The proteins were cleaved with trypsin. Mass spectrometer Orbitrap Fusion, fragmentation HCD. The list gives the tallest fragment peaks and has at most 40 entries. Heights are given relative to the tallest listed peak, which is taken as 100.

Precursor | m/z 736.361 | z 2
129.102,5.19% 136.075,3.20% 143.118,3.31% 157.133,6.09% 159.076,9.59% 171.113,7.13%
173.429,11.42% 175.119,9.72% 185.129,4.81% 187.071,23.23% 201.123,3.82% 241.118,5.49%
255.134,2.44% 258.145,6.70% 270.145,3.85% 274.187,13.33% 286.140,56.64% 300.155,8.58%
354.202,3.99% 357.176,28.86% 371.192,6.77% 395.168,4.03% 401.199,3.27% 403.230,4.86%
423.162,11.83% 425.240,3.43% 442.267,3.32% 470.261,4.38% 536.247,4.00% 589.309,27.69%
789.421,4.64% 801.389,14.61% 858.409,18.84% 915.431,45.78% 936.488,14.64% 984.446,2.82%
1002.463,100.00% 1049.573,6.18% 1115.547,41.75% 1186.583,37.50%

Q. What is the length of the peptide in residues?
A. 14 residues.

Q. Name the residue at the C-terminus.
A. R, that is, arginine.

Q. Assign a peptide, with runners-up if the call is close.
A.
1. DAVALSGGPDWEVR [0.99]

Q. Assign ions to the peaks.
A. 143.118 is internal AV-CO; 157.133 is internal AL-CO; 159.076 is a2+; 171.113 is internal AV; 175.119 is y1+; 185.129 is internal AL; 187.071 is b2+; 201.123 is internal LS; 258.145 is a3+; 274.187 is y2+; 286.140 is b3+; 357.176 is b4+; 403.230 is y3+; 442.267 is a5+; 470.261 is b5+; 589.309 is y4+; 801.389 is y6+; 858.409 is y7+; 915.431 is y8+; 984.446 is y9-H2O+; 1002.463 is y9+; 1115.547 is y10+; 1186.583 is y11+

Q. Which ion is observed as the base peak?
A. The peak at m/z 1002.463 is y9+: the last 9 residues (SGGPDWEVR), charge 1+.

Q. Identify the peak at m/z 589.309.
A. m/z 589.309 is y4+: the last 4 residues (WEVR), charge 1+.